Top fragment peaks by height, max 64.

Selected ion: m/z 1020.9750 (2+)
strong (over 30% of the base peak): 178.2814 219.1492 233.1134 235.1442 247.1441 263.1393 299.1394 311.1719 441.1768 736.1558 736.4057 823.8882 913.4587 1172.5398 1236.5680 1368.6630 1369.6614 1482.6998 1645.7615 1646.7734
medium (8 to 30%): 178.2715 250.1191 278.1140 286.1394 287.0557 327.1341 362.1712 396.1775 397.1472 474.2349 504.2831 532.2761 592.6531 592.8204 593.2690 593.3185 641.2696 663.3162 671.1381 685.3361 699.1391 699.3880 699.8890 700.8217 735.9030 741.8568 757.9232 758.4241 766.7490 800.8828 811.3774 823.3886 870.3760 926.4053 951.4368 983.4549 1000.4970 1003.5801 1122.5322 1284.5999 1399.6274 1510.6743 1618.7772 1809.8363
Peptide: FVDGLMIHSGDPVNYYVD
How sure: very strong
Modified residues: none | Formula: C93H133N21O29S | Matched intensity: 49% | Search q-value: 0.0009 | Precursor neutral mass: 2039.935 Da | Stretches of unproven order: F1-V2, G4-L5, I7-H8, G10-D11, P12-V13, V17-D18
Explained peaks: [(219.1492, "a2"), (233.1134, "y2"), (247.1441, "b2"), (286.1394, "internal-DGL"), (311.1719, "internal-PVN"), (362.1712, "b3"), (396.1775, "y3"), (397.1472, "internal-HSGD"), (441.1768, "internal-NYY"), (474.2349, "internal-PVNY"), (504.2831, "a5"), (532.2761, "b5"), (663.3162, "b6"), (741.8568, "b14²⁺"), (823.3886, "b15²⁺"), (823.8882, "b15²⁺ isotope"), (913.4587, "b8"), (1000.4970, "b9"), (1172.5398, "b11"), (1368.6630, "b13"), (1369.6614, "b13 isotope"), (1482.6998, "b14"), (1645.7615, "b15"), (1646.7734, "b15 isotope")]

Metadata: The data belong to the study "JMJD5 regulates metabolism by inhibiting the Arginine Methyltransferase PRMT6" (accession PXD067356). Organisms in this study: Homo sapiens and Mus musculus. Sample conditions: genotype: JMJD5 catalytically dead mutant. Peptides were generated by digestion with trypsin. Fragmentation by HCD; spectra measured on Orbitrap Fusion Lumos.